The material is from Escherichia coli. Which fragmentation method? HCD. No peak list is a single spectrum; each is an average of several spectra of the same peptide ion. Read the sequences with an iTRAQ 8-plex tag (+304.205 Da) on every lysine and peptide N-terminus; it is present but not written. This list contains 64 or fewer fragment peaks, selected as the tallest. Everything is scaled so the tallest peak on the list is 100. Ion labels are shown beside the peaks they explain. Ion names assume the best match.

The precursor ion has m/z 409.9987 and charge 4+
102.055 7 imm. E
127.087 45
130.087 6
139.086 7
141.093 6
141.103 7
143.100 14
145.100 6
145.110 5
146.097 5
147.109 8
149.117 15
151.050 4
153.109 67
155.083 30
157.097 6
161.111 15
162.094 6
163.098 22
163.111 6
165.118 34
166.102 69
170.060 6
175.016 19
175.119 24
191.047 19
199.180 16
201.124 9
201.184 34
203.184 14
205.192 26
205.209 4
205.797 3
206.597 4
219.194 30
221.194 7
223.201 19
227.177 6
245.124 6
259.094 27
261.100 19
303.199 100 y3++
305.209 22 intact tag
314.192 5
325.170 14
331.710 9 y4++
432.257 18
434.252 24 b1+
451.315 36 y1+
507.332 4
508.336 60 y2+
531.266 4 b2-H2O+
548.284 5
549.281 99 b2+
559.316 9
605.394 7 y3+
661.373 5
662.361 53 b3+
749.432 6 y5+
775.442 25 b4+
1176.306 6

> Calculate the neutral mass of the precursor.
From (m/z − 1.00728) × 4 we get 1635.966 Da.

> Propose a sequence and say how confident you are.
EDLLISGPGK
Estimated probability: 0.99

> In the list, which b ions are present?
b1, b2, b3 and b4.

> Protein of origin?
NADH-quinone oxidoreductase subunit I (nuoI, P0AFD6), residues 135 to 144.

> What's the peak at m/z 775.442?
What appears at m/z 775.442 is b4+, namely the first 4 residues (EDLL), charge 1+.

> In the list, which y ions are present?
y1, y2, y3, y4 and y5.